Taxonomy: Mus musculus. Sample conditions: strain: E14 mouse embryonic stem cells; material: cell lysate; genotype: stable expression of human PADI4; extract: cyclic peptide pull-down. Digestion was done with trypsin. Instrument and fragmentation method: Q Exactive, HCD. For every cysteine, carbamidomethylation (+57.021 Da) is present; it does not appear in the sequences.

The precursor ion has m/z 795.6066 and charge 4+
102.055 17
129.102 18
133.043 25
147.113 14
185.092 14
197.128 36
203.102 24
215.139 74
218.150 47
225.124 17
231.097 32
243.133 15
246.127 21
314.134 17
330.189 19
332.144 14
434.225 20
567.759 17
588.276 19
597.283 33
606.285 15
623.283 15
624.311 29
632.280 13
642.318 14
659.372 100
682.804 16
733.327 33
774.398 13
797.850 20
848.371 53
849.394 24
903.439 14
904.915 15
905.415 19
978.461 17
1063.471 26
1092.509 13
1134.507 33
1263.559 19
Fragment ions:
y1 147.11
y2 218.15
y4 434.23
y6 659.37
y6^2+ 330.19
y7 774.40
y8 903.44
y9 1063.47
y10 1134.51
y10^2+ 567.76
y11 1263.56
y11^2+ 632.28
y12^2+ 682.80
y13^2+ 733.33
y14^2+ 797.85
y15^2+ 848.37
y16^2+ 904.92
b2 243.13
b5 642.32
b10^2+ 606.29
y1-H2O 129.10
b2-H2O 225.12
b5-H2O 624.31
b8-H2O 978.46
b9-H2O 1092.51
b10-H2O^2+ 597.28
a1 102.06
a2 215.14
internal TT-H2O 185.09
internal TT 203.10
internal TE 231.10
internal TET-H2O 314.13
internal TET 332.14
imm(C(cam)) 133.04
y16^2+ iso1 905.42
Call: ELENRPQENTCITETTEACEDPKSEAK
Posterior probability: 0.99
Other contenders: none in contention
Modifications: only the fixed ones; Molecular formula: C127H207N37O54S2; Calculated mass: 3178.4031 Da; Precursor error: -1.8 ppm; Measured neutral mass: 3178.397 Da; Order taken from the database: E1-L2, E3-R5, P6-T10, P22-K23, S24-E25